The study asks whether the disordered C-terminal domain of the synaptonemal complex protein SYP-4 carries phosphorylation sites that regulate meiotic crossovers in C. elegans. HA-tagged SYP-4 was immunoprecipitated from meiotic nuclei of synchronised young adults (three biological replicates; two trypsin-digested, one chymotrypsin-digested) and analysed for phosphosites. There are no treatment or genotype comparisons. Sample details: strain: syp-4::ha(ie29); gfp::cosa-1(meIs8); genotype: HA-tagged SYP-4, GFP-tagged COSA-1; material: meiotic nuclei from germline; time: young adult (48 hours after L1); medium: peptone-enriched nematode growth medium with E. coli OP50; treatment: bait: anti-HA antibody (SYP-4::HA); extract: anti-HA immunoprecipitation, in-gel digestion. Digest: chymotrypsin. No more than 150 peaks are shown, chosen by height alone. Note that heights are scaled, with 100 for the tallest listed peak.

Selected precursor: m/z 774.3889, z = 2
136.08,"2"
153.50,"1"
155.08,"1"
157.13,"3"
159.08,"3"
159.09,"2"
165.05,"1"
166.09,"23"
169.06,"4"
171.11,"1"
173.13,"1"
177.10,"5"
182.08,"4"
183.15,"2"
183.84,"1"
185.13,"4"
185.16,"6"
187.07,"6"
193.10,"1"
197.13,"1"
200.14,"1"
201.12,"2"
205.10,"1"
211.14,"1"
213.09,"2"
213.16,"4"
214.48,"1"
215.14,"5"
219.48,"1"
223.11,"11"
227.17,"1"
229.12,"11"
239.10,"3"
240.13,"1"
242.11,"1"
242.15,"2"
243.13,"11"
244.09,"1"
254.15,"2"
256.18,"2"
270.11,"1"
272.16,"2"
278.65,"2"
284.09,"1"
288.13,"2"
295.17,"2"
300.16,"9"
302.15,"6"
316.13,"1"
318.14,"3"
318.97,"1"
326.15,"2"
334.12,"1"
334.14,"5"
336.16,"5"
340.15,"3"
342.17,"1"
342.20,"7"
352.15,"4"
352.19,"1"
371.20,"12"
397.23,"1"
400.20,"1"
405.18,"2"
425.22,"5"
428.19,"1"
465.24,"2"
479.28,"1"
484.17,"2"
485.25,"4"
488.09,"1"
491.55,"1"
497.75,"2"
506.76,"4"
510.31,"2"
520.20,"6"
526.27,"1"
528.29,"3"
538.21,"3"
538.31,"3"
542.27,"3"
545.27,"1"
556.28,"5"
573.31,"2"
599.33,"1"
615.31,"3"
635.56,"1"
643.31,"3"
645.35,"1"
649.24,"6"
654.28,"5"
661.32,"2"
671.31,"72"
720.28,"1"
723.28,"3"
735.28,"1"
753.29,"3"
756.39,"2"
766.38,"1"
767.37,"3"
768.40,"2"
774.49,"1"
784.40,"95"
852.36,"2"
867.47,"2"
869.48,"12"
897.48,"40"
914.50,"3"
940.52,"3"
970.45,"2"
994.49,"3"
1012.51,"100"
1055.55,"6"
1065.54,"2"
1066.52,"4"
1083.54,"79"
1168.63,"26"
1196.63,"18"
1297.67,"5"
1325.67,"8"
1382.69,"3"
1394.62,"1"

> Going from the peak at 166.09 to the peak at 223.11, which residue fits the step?
Taking the difference yields 57.02, in agreement with glycine (G), residue mass 57.02.

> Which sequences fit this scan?
#1 RVDNADLIDALEGF | 99%

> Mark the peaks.
157.13 int AL-28, 159.08 int AD-28, 166.09 y1, 185.13 int AL, 187.07 int AD, 201.12 int DL-28, 205.10 y2-18, 215.14 int LE-28, 223.11 y2, 227.17 int LI, 229.12 int DL, 243.13 int LE, 256.18 b2, 300.16 int ADL, 334.14 y3-18, 342.20 int DLI, 352.15 y3, 371.20 b3, 465.24 y4, 485.25 b4, 497.75 b9-18(2+), 506.76 b9(2+), 528.29 a5, 542.27 b10(2+), 556.28 b5, 654.28 b6-17, 671.31 b6, 756.39 a7, 766.38 b7-18, 767.37 b7-17, 784.40 b7, 869.48 a8, 897.48 b8, 994.49 b9-18, 1012.51 b9, 1055.55 a10, 1065.54 b10-18, 1066.52 b10-17, 1083.54 b10, 1168.63 a11, 1196.63 b11, 1297.67 a12, 1325.67 b12, 1382.69 b13

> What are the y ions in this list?
y1, y2, y3 and y4.

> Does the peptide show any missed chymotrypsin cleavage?
Count: 2. Location: after L7 and L11.

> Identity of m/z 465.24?
Peak m/z 465.24 -> y4: the last 4 residues (LEGF), charge 1+.

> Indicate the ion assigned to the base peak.
Ion b9 is the peak at m/z 1012.51: the first 9 residues (RVDNADLID), charge 1+.